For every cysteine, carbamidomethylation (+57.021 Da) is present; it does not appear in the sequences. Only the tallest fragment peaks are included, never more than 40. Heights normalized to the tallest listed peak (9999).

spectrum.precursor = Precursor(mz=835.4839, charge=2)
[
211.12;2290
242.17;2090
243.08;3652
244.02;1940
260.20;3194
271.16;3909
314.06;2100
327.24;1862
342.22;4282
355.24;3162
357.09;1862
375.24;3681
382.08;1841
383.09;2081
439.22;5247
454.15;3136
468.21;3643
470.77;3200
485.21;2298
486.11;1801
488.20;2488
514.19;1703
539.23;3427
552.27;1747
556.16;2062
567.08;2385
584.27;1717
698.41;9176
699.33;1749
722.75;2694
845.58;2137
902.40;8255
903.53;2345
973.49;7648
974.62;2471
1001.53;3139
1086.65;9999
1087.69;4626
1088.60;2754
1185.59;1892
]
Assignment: ALENGVLAGFPLIDIK - near certain, 99%
Molecular formula: C78H128N18O22; Explained intensity: 54%; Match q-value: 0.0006; Species: Bacillus subtilis
Peak labels: 242.17 -> y2-H2O, 260.20 -> y2, 314.06 -> b3, 375.24 -> y3, 468.21 -> b5-NH3, 485.21 -> b5, 488.20 -> y4, 584.27 -> b6, 698.41 -> y6, 699.33 -> y6 M+1, 845.58 -> y7, 902.40 -> y8, 903.53 -> y8 M+1, 973.49 -> y9, 974.62 -> y9 M+1, 1086.65 -> y10, 1087.69 -> y10 M+1, 1185.59 -> y11

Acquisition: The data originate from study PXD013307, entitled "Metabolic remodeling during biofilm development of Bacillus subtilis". The sample was obtained from Bacillus subtilis subsp. subtilis NCIB 3610 = ATCC 6051 = DSM 10. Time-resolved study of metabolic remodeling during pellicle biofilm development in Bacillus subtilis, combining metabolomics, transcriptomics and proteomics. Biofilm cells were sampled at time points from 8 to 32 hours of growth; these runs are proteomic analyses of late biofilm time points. Experimental condition: strain: NCIB 3610; material: pellicle biofilm cells; time: 28 h. Proteolytic enzyme: trypsin. Fragmentation mode: HCD. Fragment masses are of low resolution, good to about 0.5 m/z.